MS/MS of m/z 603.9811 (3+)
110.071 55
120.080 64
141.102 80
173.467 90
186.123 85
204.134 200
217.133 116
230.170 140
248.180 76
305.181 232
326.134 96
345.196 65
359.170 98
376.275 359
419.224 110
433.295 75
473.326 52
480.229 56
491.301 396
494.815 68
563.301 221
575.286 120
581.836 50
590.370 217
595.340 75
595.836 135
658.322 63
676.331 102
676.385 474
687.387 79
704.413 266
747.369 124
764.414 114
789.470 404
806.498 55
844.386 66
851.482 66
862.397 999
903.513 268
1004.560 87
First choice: (tmt)-DTETADPFNVDK(tmt)
Confidence in the match: 99%
Competing matches: none
Formula: C73[13C]8H126N16[15N]2O28
Calculated mass: 1808.9198 Da
Mass error: +0.9 ppm
Backbone bonds with an ion: 10 of 11
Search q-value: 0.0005
Protein: Pre-mRNA-processing protein 45 (CTHT_0061180, G0SF87)
Protein positions: 527-538
Organism: Chaetomium thermophilum
Measured neutral mass: 1808.921 Da
Residues the ladder does not order: T2-E3
Peaks accounted for:
110.071 55 ?
120.080 64 imm(F)
141.102 80 ?
173.467 90 ?
186.123 85 ?
204.134 200 ?
217.133 116 ?
230.170 140 whole tag
248.180 76 ?
305.181 232 ?
326.134 96 ?
345.196 65 b1
359.170 98 int PFN
376.275 359 y1
419.224 110 ?
433.295 75 ?
473.326 52 ?
480.229 56 ?
491.301 396 y2
494.815 68 ?
563.301 221 ?
575.286 120 b3
581.836 50 ?
590.370 217 y3
595.340 75 ?
595.836 135 ?
658.322 63 b4-H2O
676.331 102 b4
676.385 474 ?
687.387 79 y4-NH3
704.413 266 y4
747.369 124 b5
764.414 114 ?
789.470 404 ?
806.498 55 ?
844.386 66 b6-H2O
851.482 66 y5
862.397 999 b6
903.513 268 ?
1004.560 87 ?

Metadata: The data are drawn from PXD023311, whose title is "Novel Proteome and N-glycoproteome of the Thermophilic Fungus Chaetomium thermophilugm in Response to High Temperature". organism=Thermochaetoides thermophila. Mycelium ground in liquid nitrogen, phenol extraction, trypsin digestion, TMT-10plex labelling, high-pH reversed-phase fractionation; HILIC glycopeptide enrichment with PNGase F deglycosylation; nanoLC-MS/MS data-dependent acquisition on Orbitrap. Experimental condition: strain: CGMCC 3.17990; material: mycelium; medium: CCM medium; time: 3 days growth; temperature: 30, 50 and 55 °C mixed in one TMT set; fraction: 2. Digestion was done with trypsin. Note that the data were acquired on Q Exactive Plus with HCD fragmentation.